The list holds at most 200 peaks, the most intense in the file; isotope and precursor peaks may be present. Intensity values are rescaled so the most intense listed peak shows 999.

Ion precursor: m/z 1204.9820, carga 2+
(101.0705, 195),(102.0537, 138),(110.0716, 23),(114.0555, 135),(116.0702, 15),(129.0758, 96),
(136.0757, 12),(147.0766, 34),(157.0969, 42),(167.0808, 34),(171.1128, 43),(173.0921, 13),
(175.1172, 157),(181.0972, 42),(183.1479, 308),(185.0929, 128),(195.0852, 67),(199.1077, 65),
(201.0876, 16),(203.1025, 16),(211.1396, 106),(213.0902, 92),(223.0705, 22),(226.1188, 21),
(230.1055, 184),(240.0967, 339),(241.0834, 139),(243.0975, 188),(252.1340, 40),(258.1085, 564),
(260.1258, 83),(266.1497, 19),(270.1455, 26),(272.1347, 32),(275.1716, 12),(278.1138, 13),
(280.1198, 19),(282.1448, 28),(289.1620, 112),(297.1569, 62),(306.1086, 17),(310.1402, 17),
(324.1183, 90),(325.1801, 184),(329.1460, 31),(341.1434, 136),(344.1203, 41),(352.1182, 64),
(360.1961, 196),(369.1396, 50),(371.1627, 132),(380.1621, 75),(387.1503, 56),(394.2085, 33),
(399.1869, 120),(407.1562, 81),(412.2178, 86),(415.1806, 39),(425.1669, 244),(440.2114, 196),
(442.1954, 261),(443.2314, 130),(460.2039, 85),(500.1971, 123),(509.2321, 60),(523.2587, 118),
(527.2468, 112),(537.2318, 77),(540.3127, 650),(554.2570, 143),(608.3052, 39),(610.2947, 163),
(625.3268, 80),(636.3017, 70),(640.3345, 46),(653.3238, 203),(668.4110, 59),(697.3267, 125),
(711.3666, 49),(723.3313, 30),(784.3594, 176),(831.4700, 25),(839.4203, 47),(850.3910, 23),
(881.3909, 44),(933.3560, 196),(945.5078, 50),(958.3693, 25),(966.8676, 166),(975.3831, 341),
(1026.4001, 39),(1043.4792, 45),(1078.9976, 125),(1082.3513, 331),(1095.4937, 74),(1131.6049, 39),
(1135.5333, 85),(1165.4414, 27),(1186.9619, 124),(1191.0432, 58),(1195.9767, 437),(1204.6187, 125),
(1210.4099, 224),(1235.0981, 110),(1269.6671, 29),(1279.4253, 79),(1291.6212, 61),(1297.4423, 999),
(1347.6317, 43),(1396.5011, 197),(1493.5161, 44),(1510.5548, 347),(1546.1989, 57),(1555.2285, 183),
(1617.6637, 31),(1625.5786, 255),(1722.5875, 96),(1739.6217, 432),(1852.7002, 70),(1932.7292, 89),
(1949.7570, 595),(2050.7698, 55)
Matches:
1) QETTPINDNVSQC(+45.99)C(+45.99)SSSYANR | 0.99
Formula: C93H149N29O38S4 | Share of listed intensity explained: 60% | Cleavages seen: 17 of 20 | From protein: Albumin (ALB, A0A8V0XJ14) | Residues the ladder does not order: Q1-E2, N7-D8
Fragment ions:
ion	m/z
y1	175.1172
y2	289.1620
y3	360.1961
y4	523.2587
y5	610.2947
y6	697.3267
y7	784.3594
y8	933.3560
y9	1082.3513
y10	1210.4099
y11	1297.4423
y12	1396.5011
y13	1510.5548
y15	1739.6217
y16	1852.7002
y17	1949.7570
y17^2	975.3831
b2	258.1085
b4	460.2039
y2-NH3	272.1347
y11-H2O	1279.4253
y13-NH3	1493.5161
y15-NH3	1722.5875
y17-NH3	1932.7292
y17-NH3^2	966.8676
b2-H2O	240.0967
b2-NH3	241.0834
b3-H2O	341.1434
b4-H2O	442.1954
b8-H2O	881.3909
b10-NH3	1095.4937
a1	101.0705
p-H2O^2	1195.9767
internal TP-CO	171.1128
internal TP-H2O	181.0972
internal TT-H2O	185.0929
internal TP	199.1077
internal TT	203.1025
internal DNV	329.1460
internal NDN	344.1203
internal SSSY	425.1669
internal PIND	440.2114
internal PINDN	554.2570
internal PINDNV	653.3238
imm. E	102.0537
imm. Y	136.0757

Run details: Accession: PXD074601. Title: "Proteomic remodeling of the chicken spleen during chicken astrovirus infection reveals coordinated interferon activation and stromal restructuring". Species sampled: Gallus gallus. Conditions of this sample: strain: specific-pathogen-free White Leghorn; material: spleen; time: 4 days post-infection. The proteins underwent trypsin digestion. Spectra were acquired on Q Exactive.